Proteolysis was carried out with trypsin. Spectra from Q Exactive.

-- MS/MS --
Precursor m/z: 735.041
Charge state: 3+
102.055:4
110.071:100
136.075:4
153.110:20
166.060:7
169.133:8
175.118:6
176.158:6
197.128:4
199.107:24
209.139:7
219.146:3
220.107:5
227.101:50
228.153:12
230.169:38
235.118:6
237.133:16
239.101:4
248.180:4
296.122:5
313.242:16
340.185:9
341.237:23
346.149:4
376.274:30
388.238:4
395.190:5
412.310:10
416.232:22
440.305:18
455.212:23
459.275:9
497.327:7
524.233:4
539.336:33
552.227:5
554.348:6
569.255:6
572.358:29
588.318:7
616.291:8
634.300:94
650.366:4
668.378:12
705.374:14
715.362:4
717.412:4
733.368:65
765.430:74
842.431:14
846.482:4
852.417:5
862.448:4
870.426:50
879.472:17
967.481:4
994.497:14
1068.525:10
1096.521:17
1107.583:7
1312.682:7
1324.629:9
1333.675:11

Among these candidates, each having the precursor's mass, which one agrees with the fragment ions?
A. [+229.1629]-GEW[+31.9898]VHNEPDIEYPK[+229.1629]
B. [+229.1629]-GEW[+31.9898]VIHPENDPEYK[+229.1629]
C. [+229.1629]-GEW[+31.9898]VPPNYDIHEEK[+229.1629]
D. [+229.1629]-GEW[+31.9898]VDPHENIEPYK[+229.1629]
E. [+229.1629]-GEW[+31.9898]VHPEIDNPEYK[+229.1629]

Answer: E
Matched b and y ions per candidate: 7 for A, 8 for B, 4 for C, 6 for D and 15 for E.

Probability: 90%
Fragment matches:
* 102.055 = Imm-E
* 110.071 = Imm-H
* 136.075 = Imm-Y
* 199.107 = int PE-CO
* 209.139 = int VH-CO
* 227.101 = int PE
* 230.169 = intact tag
* 235.118 = int HP
* 237.133 = int VH
* 340.185 = int PEI
* 376.274 = y1
* 388.238 = a2
* 416.232 = b2
* 455.212 = int PEID
* 539.336 = y2
* 569.255 = int PEIDN
* 616.291 = b3-H2O
* 634.300 = b3
* 650.366 = y3-H2O
* 668.378 = y3
* 705.374 = a4
* 715.362 = b4-H2O
* 733.368 = b4
* 765.430 = y4
* 842.431 = a5
* 852.417 = b5-H2O
* 862.448 = y5-NH3
* 870.426 = b5
* 879.472 = y5
* 967.481 = b6
* 994.497 = y6
* 1068.525 = a7
* 1096.521 = b7
* 1107.583 = y7
* 1324.629 = b9
* 1333.675 = y9